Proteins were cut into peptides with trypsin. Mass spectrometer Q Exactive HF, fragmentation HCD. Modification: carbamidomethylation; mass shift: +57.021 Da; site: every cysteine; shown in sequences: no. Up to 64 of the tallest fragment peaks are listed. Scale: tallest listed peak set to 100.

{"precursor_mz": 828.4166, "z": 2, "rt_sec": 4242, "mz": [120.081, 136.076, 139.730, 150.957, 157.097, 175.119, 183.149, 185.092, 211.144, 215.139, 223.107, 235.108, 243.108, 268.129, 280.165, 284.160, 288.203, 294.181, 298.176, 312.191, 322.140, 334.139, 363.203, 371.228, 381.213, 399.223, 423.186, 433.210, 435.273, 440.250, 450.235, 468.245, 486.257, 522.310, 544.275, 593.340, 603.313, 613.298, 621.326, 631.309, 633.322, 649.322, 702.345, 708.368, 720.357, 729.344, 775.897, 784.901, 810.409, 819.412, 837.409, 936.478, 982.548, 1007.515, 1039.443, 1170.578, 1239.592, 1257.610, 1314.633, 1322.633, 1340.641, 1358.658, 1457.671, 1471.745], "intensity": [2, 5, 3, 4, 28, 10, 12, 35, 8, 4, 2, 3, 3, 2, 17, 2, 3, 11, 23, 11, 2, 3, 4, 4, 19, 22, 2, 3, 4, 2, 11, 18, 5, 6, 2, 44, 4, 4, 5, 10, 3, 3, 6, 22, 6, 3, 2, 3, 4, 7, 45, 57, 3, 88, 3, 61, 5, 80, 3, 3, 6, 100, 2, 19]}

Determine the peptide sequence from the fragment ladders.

At charge 2+, a precursor m/z of 828.4166 gives a neutral mass of 1654.819 Da.

y series, reading in from the C-terminus, initial value water plus a proton (19.018):
y1 175.119: +156.101 = R
y2 288.203: +113.084 = L/I
y3 435.273: +147.070 = F
y5 593.340: +158.067 = a gap that may be A + S, or G + T (this step gives no order)
y6 708.368: +115.028 = D
y7 837.409: +129.041 = E
y8 936.478: +99.069 = V
y9 1007.515: +71.037 = A
y10 1170.578: +163.063 = Y
y11 1257.610: +87.032 = S
y12 1358.658: +101.048 = T
y13 1471.745: +113.087 = L/I
Intact peptide (MH+) less the final y ion: 184.08 = a gap that may be P + S (this step gives no order)

b ions: N-terminus first, starting mass one proton (1.007):
b2 185.092: +184.085 = a gap that may be P + S (this step gives no order)
b3 298.176: +113.084 = L/I
b4 399.223: +101.047 = T
b5 486.257: +87.034 = S
b6 649.322: +163.065 = Y
b7 720.357: +71.035 = A

So far the sequence reads [184.085]LTSYAVED[158.067]FLR, with masses in place of the unread parts. I and L are not distinguished.

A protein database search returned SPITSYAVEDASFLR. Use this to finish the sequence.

SP weighs 184.085, for the gap of 184.085.
AS weighs 158.069, for the gap of 158.067.
Total: 1654.820 Da calculated, 1654.819 Da from the precursor.

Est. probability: 99%
Peak labels:
1358.658	y12
1007.515	y9
1257.610	y11
1170.578	y10
936.478	y8
837.409	y7
593.340	y5
185.092	b2
157.097	a2
298.176	b3
399.223	b4
708.368	y6
1471.745	y13
381.213	b4-H2O
468.245	b5-H2O
280.165	b3-H2O
183.149	int(PI-CO)
312.191	int(PIT)
294.181	int(PIT-H2O)
631.309	b6-H2O
175.119	y1
211.144	int(PI)
720.357	b7
702.345	b7-H2O
1340.641	y12-H2O
486.257	b5
136.076	Y immonium
1239.592	y11-H2O
621.326	a6
215.139	int(IT)
371.228	a4
435.273	y3
649.322	b6
633.322	int(PITSYA)
784.901	y14^2
235.108	int(YA)
288.203	y2
775.897	y14-H2O^2
423.186	int(TSYA)
322.140	int(SYA)
120.081	F immonium